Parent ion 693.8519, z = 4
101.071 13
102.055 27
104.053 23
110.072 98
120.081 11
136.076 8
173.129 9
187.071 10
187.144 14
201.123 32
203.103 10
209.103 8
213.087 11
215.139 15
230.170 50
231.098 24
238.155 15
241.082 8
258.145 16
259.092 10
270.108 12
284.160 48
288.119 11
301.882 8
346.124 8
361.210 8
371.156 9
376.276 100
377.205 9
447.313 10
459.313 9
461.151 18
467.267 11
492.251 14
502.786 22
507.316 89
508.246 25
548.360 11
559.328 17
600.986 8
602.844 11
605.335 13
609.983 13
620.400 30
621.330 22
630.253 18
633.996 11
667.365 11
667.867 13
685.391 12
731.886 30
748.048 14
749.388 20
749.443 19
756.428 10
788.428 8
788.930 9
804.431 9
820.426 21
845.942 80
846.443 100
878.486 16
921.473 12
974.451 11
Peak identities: 101.071: immonium Q | 102.055: immonium E | 104.053: immonium M | 230.170: intact tag | 270.108: int(TGE-H2O) | 288.119: int(TGE) | 346.124: int(TED) | 376.276: y1 | 377.205: b1 | 461.151: int(TEDD) | 507.316: y2 | 508.246: b2 | 620.400: y3 | 621.330: b3 | 685.391: b4-CH4SO | 749.388: b4 | 749.443: y4 | 756.428: b5-CH4SO | 820.426: b5 | 878.486: y5 | 921.473: b6
Match: (tmt)-M(ox)MLQATGETITEDDIEELMK(tmt) (0.50); (tmt)-MM(ox)LQATGETITEDDIEELMK(tmt) (0.50)
Protein match: Troponin C, slow skeletal and cardiac muscles (Tnnc1, P19123)
Location: 119-138
Measured neutral mass: 2771.378 Da

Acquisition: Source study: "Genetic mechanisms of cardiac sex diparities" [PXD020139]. The sample is from Mus musculus. Experimental condition: material: heart; mixed conditions: sexes and strains or genotypes in one TMT set; fraction: 3. Digestion enzyme: trypsin. Measured on Q Exactive HF (HCD).